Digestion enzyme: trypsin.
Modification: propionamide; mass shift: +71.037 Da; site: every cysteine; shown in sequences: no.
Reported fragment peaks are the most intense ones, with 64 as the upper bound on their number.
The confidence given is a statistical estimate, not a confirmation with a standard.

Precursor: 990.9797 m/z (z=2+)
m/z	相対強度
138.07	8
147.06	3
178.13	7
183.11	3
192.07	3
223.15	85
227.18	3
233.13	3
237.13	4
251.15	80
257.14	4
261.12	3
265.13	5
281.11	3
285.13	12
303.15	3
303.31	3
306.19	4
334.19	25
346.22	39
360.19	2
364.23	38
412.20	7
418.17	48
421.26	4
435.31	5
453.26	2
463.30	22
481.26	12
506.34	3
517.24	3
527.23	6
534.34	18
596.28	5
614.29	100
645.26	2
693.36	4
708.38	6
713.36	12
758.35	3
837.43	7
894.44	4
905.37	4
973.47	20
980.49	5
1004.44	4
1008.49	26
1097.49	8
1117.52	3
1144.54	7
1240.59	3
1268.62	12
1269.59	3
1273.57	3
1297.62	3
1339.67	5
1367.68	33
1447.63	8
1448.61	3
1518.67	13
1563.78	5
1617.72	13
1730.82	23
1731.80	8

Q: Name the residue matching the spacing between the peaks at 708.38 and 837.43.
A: A gap of 129.05 fits glutamate (E), residue mass 129.04.

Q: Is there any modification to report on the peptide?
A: No modifications to list.

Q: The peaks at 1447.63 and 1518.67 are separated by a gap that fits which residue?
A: With a residue mass of 71.04, alanine (A) matches the gap of 71.04.

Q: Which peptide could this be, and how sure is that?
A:
1. HIIVACEGNPYVPVHFD [very strong]

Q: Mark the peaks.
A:
| m/z | ion |
|---|---|
| 223.15 | a2 |
| 227.18 | int. II |
| 233.13 | int. PY-CO |
| 237.13 | int. VH |
| 251.15 | b2 |
| 257.14 | int. HF-CO |
| 261.12 | int. PY |
| 281.11 | y2 |
| 285.13 | int. HF |
| 334.19 | int. PVH |
| 346.22 | b3-H2O |
| 360.19 | int. PYV |
| 364.23 | b3 |
| 418.17 | y3 |
| 463.30 | b4 |
| 481.26 | int. PVHF |
| 506.34 | a5 |
| 517.24 | y4 |
| 534.34 | b5 |
| 596.28 | y5-H2O |
| 614.29 | y5 |
| 708.38 | b6 |
| 713.36 | y6 |
| 837.43 | b7 |
| 894.44 | b8 |
| 973.47 | y8 |
| 980.49 | a9 |
| 1008.49 | b9 |
| 1144.54 | y10 |
| 1367.68 | b12 |
| 1447.63 | y12 |
| 1518.67 | y13 |
| 1617.72 | y14 |
| 1730.82 | y15 |

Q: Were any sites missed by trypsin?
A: Zero missed sites.

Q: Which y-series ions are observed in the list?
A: y2, y3, y4, y5, y6, y8, y10, y12, y13, y14 and y15.

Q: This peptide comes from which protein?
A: Ribonuclease pancreatic (Rnase1, P00683), residues 130 to 146; it is shared, with other genes numbering 2.